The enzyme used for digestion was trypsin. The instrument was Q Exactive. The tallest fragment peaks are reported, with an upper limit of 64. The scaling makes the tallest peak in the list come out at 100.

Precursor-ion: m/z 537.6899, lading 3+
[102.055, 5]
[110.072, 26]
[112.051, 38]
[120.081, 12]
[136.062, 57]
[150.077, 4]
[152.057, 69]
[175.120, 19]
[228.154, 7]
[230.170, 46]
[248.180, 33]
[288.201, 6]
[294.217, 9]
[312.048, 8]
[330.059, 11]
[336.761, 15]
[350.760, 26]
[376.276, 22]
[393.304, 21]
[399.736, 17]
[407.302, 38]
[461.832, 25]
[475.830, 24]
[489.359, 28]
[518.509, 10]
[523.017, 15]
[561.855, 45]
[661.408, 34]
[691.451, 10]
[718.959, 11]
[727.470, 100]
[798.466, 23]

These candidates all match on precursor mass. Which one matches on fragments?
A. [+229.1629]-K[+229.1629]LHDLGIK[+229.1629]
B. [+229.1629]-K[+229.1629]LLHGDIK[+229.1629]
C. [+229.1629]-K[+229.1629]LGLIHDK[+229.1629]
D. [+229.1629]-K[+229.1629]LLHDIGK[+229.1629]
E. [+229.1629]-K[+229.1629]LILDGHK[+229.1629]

B, that is, [+229.1629]-K[+229.1629]LLHGDIK[+229.1629].

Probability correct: 0.99
Fragment matches:
m/z 376.276: y1
m/z 489.359: y2
m/z 661.408: y4
m/z 798.466: y5
m/z 399.736: y5 2+
m/z 294.217: b1 2+
m/z 350.760: b2 2+
m/z 407.302: b3 2+
m/z 475.830: b4 2+
m/z 561.855: b6 2+
m/z 110.072: immonium H
m/z 230.170: cleaved tag